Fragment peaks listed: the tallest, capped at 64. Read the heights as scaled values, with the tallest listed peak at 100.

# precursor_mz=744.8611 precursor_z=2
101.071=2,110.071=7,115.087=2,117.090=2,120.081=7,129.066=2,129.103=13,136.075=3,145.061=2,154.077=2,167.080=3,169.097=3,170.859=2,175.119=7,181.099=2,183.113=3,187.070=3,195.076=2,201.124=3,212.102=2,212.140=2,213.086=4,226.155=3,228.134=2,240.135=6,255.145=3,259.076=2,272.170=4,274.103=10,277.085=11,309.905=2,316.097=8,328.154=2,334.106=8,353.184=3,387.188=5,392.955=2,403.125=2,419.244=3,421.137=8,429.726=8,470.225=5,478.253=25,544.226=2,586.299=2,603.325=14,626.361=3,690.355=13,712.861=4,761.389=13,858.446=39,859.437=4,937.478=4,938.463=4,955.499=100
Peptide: LSGEM(ox)PPASPSFPR [0.99]
Modifications: oxidation on M5; Formula: C65H101N17O21S; Precursor mass error: -0.1 ppm; Explained intensity: 82%; Bonds covered: 10 of 13; Source protein: Lethal(3)malignant brain tumor-like protein 3 (L3MBTL3, Q96JM7); Location: 600-613; Residues whose order the peaks leave open: L1-S2, G3-E4, P10-S11
Ion assignments: y1 175.119, y2 272.170, y3 419.244, y5 603.325, y6 690.355, y7 761.389, y8 858.446, y8^2 429.726, y9 955.499, y9^2 478.253, b2 201.124, b4 387.188, y2-NH3 255.145, y5-NH3 586.299, y9-H2O 937.478, y9-NH3 938.463, b2-H2O 183.113, b3-H2O 240.135, b5-CH4SO 470.225, parent-CH4SO^2 712.861, int(SG) 145.061, int(PA) 169.097, int(GE) 187.070, int(EM(ox)-H2O) 259.076, int(SGE) 274.103, int(EM(ox)) 277.085, int(GEM(ox)-H2O) 316.097, int(GEM(ox)) 334.106, int(PPAS) 353.184, int(SGEM(ox)) 421.137, immonium F 120.081

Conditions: The specimen is from Homo sapiens. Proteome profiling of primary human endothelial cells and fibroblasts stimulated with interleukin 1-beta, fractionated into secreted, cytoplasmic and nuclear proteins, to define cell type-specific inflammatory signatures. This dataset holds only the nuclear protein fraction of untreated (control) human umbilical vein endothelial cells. Sample conditions: strain: primary human umbilical vein endothelial cells (HUVEC); material: cells; extract: nuclear protein fraction; treatment: untreated control; method: Q Exactive, data-dependent label-free. Digested with trypsin. Fragmentation was done with HCD.